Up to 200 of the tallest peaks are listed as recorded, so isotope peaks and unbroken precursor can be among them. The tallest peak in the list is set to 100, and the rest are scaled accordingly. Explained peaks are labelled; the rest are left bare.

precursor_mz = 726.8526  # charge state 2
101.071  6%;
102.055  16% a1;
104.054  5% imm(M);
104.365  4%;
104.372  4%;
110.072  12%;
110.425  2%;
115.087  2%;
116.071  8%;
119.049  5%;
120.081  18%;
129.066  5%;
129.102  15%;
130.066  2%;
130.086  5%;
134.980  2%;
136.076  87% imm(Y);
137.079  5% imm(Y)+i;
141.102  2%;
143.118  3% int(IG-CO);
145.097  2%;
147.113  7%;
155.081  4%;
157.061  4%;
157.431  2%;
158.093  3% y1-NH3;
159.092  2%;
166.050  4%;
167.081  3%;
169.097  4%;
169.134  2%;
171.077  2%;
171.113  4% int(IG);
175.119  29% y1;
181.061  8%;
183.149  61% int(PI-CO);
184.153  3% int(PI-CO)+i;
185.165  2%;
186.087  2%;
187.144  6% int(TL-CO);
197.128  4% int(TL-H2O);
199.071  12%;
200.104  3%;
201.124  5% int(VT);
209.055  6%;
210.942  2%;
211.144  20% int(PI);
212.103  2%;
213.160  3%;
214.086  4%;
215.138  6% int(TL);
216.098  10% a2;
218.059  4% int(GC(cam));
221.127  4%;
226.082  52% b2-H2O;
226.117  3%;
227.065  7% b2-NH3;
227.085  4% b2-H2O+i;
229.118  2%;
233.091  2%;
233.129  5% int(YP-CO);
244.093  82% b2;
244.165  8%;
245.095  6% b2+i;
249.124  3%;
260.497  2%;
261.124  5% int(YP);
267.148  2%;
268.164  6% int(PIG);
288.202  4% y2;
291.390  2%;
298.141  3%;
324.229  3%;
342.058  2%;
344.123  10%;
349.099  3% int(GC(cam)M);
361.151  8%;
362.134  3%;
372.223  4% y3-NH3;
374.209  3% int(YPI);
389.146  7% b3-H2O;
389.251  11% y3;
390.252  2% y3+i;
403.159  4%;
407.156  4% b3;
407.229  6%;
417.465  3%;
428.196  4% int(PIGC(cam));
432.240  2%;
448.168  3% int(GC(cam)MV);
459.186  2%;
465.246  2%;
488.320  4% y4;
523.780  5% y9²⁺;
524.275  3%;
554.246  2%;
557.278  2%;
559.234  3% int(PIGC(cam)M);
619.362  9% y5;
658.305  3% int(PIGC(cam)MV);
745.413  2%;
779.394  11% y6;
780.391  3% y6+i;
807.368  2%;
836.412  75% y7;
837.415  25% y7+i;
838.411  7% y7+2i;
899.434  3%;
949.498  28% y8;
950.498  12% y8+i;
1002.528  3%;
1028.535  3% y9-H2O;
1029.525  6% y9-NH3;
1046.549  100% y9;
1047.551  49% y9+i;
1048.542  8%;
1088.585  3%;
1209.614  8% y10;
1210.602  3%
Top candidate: ENYPIGC(cam)MVTLR
Reliability: near certain, 99%
Mods: carbamidomethylation on C7; Calculated mass: 1451.6901 Da; Mass error: +0.4 ppm; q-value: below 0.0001; Precursor neutral mass: 1451.691 Da; Stretches of unproven order: E1-N2

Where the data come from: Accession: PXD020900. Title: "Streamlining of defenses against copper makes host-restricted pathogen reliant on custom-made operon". Source species: Bordetella bronchiseptica. Sample details: material: cells; medium: Stainer-Scholte medium. Protease: trypsin. The peptides were measured on Q Exactive.